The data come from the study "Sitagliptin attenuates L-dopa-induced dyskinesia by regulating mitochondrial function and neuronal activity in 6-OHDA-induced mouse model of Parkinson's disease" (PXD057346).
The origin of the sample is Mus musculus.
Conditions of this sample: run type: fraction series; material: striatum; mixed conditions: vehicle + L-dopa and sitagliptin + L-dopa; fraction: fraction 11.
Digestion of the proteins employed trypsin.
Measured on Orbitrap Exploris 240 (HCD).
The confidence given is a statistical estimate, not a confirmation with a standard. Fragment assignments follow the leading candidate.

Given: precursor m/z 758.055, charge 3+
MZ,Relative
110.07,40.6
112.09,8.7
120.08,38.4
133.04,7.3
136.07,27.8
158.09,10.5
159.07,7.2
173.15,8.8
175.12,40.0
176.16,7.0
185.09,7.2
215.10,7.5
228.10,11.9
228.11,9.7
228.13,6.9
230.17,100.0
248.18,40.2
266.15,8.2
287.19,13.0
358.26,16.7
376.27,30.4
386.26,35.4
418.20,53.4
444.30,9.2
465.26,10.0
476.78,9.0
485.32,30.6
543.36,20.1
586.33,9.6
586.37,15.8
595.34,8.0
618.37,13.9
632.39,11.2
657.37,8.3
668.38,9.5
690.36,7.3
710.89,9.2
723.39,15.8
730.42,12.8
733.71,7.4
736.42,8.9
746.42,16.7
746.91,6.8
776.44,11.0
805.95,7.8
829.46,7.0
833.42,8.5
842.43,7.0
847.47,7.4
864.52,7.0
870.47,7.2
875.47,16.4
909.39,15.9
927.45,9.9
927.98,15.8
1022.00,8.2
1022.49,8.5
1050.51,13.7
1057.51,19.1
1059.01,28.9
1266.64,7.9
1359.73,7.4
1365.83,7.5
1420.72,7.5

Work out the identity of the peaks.
y1 175.12, y3 418.20, y8 909.39, y9 1266.64, b1 287.19, b2 386.26, b3 485.32, b4 632.39, b5 746.42, b6 875.47, b9++ 710.89, b12++ 870.47, b13++ 927.98, y1-NH3 158.09, a2 358.26, a6 847.47, R-NH3 immonium 112.09, F immonium 120.08, whole tag 230.17

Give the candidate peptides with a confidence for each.
[+229.1629]-GVVFNEMK[+229.1629]GAFTDNER
Probability: 99%